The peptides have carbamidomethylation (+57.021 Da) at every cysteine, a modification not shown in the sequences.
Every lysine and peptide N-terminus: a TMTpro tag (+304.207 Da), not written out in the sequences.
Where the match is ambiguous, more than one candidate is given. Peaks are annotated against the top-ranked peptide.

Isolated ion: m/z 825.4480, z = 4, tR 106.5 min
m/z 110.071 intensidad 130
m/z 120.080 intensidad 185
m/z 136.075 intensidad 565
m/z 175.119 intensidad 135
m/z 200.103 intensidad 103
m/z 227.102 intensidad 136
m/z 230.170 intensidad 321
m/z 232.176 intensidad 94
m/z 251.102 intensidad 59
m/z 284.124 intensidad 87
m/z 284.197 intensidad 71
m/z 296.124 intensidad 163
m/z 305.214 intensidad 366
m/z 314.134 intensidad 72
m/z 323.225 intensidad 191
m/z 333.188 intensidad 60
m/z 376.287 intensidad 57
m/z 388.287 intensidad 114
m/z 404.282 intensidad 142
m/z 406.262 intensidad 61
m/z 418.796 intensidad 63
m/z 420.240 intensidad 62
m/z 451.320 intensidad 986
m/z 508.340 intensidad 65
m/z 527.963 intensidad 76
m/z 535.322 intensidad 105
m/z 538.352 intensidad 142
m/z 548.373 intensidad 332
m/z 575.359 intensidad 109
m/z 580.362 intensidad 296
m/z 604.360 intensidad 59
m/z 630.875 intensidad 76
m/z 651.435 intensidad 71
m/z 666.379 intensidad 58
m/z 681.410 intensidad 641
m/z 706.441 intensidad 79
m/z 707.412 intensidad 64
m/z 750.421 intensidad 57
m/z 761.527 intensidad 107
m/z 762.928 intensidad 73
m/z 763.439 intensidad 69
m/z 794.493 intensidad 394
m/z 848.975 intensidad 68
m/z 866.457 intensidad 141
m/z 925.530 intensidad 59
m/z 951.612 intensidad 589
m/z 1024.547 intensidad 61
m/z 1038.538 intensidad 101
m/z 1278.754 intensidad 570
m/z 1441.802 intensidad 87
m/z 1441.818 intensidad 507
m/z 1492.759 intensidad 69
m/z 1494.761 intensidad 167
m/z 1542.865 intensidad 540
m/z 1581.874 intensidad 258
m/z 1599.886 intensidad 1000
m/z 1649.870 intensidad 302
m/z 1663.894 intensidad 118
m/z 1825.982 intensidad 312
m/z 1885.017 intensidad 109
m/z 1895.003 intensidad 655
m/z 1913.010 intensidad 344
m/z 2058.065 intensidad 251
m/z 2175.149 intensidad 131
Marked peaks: y1+ at 451.320; y2+ at 580.362; y3+ at 681.410; y4+ at 794.493; y5+ at 925.530; b1+ at 404.282; b2++ at 418.796; b3+ at 951.612; b5++ at 575.359; b6+ at 1278.754; b7+ at 1441.818; b8+ at 1542.865; b9+ at 1599.886; b10++ at 848.975; b11+ at 1825.982; b12+ at 1913.010; b13++ at 1038.538; b14+ at 2175.149; b6-H2O++ at 630.875; b8-H2O++ at 762.928; b9-H2O+ at 1581.874; b12-H2O+ at 1895.003; b13-H2O+ at 2058.065; a1+ at 376.287; a12+ at 1885.017; internal-AQ at 200.103; internal-PE at 227.102; internal-SY at 251.102; internal-GPE at 284.124; internal-DPT-H2O at 296.124; internal-DPT at 314.134; imm Y at 136.075; cleaved tag at 305.214
Peptide: VKDPTEYTGPESYVAQMITEK 99%
PTMs: only the fixed ones | Elemental formula: C129[13C]21H239N27[15N]6O46S | Monoisotopic mass: 3297.7624 Da | Protein match: Inositol 1,4,5-trisphosphate-gated calcium channel ITPR2 (Itpr2, Q9Z329) | Residues: 2601-2621 | Order taken from the database: P4-T5, A15-Q16

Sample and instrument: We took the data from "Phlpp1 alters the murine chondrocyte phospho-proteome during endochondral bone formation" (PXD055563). This sample is of Mus musculus origin. Experimental condition: material: chondrocytes; extract: total protein (unenriched); fraction: 07. Digestion: trypsin. Instrument for these spectra: Orbitrap Fusion Lumos.